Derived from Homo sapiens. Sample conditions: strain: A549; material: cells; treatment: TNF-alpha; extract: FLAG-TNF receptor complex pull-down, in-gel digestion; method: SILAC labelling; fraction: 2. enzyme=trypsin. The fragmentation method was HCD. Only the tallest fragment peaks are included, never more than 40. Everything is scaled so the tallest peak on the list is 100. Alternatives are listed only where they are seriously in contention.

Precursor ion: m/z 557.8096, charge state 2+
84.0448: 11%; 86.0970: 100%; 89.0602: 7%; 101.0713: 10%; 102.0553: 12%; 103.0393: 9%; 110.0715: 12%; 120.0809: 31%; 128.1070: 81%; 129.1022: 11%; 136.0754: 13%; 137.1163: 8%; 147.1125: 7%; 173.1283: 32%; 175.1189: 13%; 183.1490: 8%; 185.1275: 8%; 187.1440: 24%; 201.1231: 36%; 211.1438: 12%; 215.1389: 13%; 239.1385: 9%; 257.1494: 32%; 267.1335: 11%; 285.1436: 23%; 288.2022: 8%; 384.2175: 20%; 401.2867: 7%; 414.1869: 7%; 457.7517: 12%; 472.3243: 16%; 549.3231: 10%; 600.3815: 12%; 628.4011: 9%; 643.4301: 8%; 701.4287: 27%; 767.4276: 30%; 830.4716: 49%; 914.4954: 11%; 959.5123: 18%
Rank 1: [Acetyl]-LEETQALLR
Match probability: 0.99
Alternatives: none found
Mods: acetylation on the N-terminus; Theoretical neutral mass: 1113.6030 Da; Bonds covered: 8 of 8; Organism: Homo sapiens; Neutral mass: 1113.605 Da
Fragment annotation:
84.0448: 11% "immonium E-H2O"; 86.0970: 100% "immonium L/I"; 89.0602: 7% "unassigned"; 101.0713: 10% "immonium Q"; 102.0553: 12% "immonium E"; 103.0393: 9% "unassigned"; 110.0715: 12% "unassigned"; 120.0809: 31% "unassigned"; 128.1070: 81% "a1"; 129.1022: 11% "unassigned"; 136.0754: 13% "unassigned"; 137.1163: 8% "unassigned"; 147.1125: 7% "unassigned"; 173.1283: 32% "unassigned"; 175.1189: 13% "y1"; 183.1490: 8% "unassigned"; 185.1275: 8% "int AL"; 187.1440: 24% "unassigned"; 201.1231: 36% "unassigned"; 211.1438: 12% "unassigned"; 215.1389: 13% "unassigned"; 239.1385: 9% "unassigned"; 257.1494: 32% "a2"; 267.1335: 11% "b2-H2O"; 285.1436: 23% "b2"; 288.2022: 8% "y2"; 384.2175: 20% "unassigned"; 401.2867: 7% "y3"; 414.1869: 7% "b3"; 457.7517: 12% "unassigned"; 472.3243: 16% "y4"; 549.3231: 10% "unassigned"; 600.3815: 12% "y5"; 628.4011: 9% "unassigned"; 643.4301: 8% "unassigned"; 701.4287: 27% "y6"; 767.4276: 30% "unassigned"; 830.4716: 49% "y7"; 914.4954: 11% "unassigned"; 959.5123: 18% "y8"